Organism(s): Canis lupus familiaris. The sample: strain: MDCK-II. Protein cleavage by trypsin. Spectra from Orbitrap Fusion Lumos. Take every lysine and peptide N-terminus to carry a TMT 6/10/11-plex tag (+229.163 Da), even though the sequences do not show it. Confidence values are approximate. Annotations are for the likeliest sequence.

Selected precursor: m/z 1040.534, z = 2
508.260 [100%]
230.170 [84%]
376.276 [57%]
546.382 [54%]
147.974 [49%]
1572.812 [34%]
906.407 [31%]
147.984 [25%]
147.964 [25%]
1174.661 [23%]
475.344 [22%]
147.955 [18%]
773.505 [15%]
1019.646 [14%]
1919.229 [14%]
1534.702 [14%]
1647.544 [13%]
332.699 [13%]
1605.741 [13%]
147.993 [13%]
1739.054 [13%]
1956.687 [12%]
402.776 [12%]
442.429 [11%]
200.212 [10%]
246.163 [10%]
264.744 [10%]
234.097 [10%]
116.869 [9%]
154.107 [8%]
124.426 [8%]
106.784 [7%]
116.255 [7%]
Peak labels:
508.26,b2
230.17,tag ion
376.28,y1
546.38,y3
1572.81,y13
906.41,b6
1174.66,y9
475.34,y2
773.51,y5
1534.70,b12
1605.74,b13
Match: YDPEGDNTGEQVAVK
Reliability: 0.90
Elemental formula: C84[13C]8H144N20[15N]2O32 | Calculated monoisotopic mass: 2079.0526 Da | Bond coverage: 6 of 14 | Measured neutral mass: 2079.053 Da